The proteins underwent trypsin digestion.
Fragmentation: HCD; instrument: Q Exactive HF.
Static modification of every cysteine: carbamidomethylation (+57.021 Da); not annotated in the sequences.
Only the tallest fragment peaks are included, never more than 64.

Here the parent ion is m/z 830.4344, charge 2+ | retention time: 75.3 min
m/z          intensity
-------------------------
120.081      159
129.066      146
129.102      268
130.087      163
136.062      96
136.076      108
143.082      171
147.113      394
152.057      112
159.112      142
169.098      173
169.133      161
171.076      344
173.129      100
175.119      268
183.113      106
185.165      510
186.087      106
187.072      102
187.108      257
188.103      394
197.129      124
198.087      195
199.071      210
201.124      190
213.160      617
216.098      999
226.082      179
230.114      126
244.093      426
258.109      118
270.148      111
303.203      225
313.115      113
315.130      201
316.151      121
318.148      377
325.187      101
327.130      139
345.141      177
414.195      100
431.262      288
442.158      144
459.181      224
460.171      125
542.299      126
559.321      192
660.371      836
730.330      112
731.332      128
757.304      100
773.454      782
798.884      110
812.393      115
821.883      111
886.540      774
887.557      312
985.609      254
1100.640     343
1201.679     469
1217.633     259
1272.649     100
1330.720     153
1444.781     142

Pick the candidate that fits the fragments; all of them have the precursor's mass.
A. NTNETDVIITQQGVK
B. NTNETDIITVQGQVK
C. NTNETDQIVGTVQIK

A fits best. Count the b and y ions that match: 14 for A, 10 for B and 8 for C.

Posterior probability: 0.99
Peak labels: 147.113 is y1; 303.203 is y3; 431.262 is y4; 559.321 is y5; 660.371 is y6; 773.454 is y7; 886.540 is y8; 985.609 is y9; 1100.640 is y10; 1201.679 is y11; 1330.720 is y12; 1444.781 is y13; 216.098 is b2; 459.181 is b4; 129.102 is y1-H2O; 130.087 is y1-NH3; 542.299 is y5-NH3; 198.087 is b2-H2O; 199.071 is b2-NH3; 313.115 is b3-NH3; 442.158 is b4-NH3; 757.304 is b7-NH3; 188.103 is a2; 185.165 is internal-VI-CO; 186.087 is internal-QG; 213.160 is internal-VI; 226.082 is internal-NE-H2O; 230.114 is internal-TQ; 244.093 is internal-NE; 316.151 is internal-TDV; 327.130 is internal-TNE-H2O; 345.141 is internal-TNE; 460.171 is internal-NETD